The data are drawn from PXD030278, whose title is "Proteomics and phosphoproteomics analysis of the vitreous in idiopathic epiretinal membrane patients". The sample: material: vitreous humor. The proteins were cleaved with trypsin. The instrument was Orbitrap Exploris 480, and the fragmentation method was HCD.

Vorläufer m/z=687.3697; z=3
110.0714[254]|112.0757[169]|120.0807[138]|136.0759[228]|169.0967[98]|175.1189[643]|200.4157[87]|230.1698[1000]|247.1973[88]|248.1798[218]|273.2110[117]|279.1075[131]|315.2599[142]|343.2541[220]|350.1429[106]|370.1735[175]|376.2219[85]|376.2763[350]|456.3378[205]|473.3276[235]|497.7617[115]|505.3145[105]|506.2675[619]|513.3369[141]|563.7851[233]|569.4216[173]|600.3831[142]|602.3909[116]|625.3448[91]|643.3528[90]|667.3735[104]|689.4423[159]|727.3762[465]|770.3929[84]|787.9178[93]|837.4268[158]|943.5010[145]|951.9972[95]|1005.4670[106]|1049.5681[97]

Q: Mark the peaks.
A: 136.0759 -> Y immonium, 175.1189 -> y1, 230.1698 -> tag ion, 315.2599 -> a1, 343.2541 -> b1, 370.1735 -> y3-NH3, 456.3378 -> b2, 497.7617 -> y9-NH3^2, 506.2675 -> y9^2, 563.7851 -> y10^2, 569.4216 -> b3, 667.3735 -> b9^2, 727.3762 -> y7, 787.9178 -> b12^2, 943.5010 -> b15^2, 1049.5681 -> b7

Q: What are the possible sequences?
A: (+229.16)-LLIYSN(+0.98)N(+0.98)QRPSGVPDR
Estimated probability: 0.98

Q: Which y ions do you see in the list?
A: y1, y7, y9 and y10.